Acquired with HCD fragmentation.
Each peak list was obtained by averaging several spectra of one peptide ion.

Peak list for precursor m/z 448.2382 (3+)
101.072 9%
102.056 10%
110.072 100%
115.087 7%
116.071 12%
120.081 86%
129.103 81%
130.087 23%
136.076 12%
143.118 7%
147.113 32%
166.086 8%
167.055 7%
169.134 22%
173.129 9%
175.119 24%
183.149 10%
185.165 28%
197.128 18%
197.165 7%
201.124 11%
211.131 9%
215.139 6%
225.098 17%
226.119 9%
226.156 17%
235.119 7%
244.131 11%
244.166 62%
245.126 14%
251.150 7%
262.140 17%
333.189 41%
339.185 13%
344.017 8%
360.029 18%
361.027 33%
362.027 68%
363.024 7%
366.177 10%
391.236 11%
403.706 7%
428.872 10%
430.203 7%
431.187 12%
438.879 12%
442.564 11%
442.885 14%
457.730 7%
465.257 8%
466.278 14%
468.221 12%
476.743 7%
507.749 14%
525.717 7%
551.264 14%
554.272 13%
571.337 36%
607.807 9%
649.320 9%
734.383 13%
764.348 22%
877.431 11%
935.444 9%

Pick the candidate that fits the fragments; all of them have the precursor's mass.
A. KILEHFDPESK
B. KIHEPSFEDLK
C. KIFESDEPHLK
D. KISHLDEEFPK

Answer: D (KISHLDEEFPK).

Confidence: 99%
Labelled peaks: immonium H = 110.072, immonium F = 120.081, y1-H2O = 129.103, y2 = 244.166, y1 = 147.113, y1-NH3 = 130.087, y6 = 764.348, y2-H2O = 226.156, y8^2 = 507.749, y9^2 = 551.264, b4 = 466.278, b6-NH3^2 = 339.185, y7 = 877.431, y3 = 391.236, prec-NH3^3 = 442.564, immonium E = 102.056, int HLD = 366.177, y10^2 = 607.807, b8-NH3 = 935.444, y5 = 649.320, b8^2 = 476.743, b7-NH3^2 = 403.706